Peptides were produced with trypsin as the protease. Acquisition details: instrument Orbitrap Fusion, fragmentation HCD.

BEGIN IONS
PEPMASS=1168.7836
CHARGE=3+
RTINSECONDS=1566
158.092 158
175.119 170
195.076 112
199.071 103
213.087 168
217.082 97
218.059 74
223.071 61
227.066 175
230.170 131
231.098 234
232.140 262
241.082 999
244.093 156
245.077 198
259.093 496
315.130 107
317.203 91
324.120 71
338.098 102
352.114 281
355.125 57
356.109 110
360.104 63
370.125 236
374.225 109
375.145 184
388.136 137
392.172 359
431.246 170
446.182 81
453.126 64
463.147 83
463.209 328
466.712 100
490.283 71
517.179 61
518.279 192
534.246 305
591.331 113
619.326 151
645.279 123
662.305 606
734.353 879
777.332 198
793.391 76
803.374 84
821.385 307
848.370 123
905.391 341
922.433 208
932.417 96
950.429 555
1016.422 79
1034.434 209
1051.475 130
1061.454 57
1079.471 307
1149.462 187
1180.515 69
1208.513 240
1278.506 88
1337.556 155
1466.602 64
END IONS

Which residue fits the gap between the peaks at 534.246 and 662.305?
The gap amounts to 128.059; the matching residue is glutamine (Q) at residue mass 128.059.

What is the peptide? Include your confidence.
[TMT6plex]-SGGSTDSEEEEEEEEEEDEDEGADQAAC[Carbamidomethyl]GR
Chance of being right: 0.99

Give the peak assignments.
y1-NH3 at 158.09, y1 at 175.12, int(TD-H2O) at 199.07, int(TD) at 217.08, int(C[Carbamidomethyl]G) at 218.06, int(ED-H2O) at 227.07, cleaved tag at 230.17, int(EE-CO) at 231.10, y2 at 232.14, int(EE-H2O) at 241.08, int(DQ) at 244.09, int(ED) at 245.08, int(EE) at 259.09, int(ADQ) at 315.13, b1 at 317.20, int(DED) at 360.10, int(EEE-H2O) at 370.13, b2 at 374.23, y3-NH3 at 375.15, int(EEE) at 388.14, y3 at 392.17, b3 at 431.25, y4-NH3 at 446.18, y4 at 463.21, a4 at 490.28, int(EEEE) at 517.18, b4 at 518.28, y5 at 534.25, a5 at 591.33, b5 at 619.33, y6-NH3 at 645.28, y6 at 662.31, b6 at 734.35, y7 at 777.33, a7 at 793.39, b7-H2O at 803.37, b7 at 821.39, y8 at 848.37, y9 at 905.39, a8 at 922.43, b8-H2O at 932.42, b8 at 950.43, y10-H2O at 1016.42, y10 at 1034.43, a9 at 1051.48, b9-H2O at 1061.45, b9 at 1079.47, y11 at 1149.46, a10 at 1180.52, b10 at 1208.51, y12 at 1278.51, b11 at 1337.56, b12 at 1466.60

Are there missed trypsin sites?
None were missed.

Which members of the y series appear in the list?
y1, y2, y3, y4, y5, y6, y7, y8, y9, y10, y11 and y12.

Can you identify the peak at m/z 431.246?
m/z 431.246 is assigned as b3, that is, the first 3 residues (SGG), charge 1+.

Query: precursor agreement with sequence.
The calculated value is m/z 1168.7818, and the resulting error is +1.5 ppm.